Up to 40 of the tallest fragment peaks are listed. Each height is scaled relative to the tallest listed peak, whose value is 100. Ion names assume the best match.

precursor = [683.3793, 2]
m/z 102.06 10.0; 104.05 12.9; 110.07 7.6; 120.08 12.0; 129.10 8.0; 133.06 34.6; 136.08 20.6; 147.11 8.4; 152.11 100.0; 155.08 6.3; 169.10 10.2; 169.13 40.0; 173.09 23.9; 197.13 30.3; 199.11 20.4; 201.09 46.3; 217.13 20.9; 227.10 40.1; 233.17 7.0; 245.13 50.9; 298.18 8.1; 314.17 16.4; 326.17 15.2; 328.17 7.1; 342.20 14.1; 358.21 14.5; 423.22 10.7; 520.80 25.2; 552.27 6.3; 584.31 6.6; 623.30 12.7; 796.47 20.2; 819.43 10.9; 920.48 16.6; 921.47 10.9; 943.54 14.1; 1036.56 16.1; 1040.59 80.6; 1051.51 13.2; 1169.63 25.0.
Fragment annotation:
ion	m/z
y6++	342.20
y7 +I	796.47
y8 +F	943.54
y9 +P	1040.59
y9++	520.80
y10 +E	1169.63
b2 +VP	197.13
b3 +E	326.17
b4 +P	423.22
a2	169.13
a3	298.18
internal PFI	358.21
internal PEPFI	584.31
imm(E)	102.06
imm(F)	120.08
Match: VPEPFIPK[+68.0262]SGAR
Estimated confidence: 90%
Calculated mass: 1364.7452 Da | Precursor mass error: -0.9 ppm | Matched intensity: 38% | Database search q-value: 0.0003 | Measured neutral mass: 1364.744 Da | Order taken from the database: V1-P2, P7-R12

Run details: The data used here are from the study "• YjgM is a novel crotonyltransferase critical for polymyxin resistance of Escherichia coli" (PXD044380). Species sampled: Escherichia coli. Experimental condition: material: whole-cell protein; genotype: wild type; extract: crotonyl-lysine peptide enrichment. Digestion was done with trypsin. The spectra come from Q Exactive, and fragmentation was by HCD.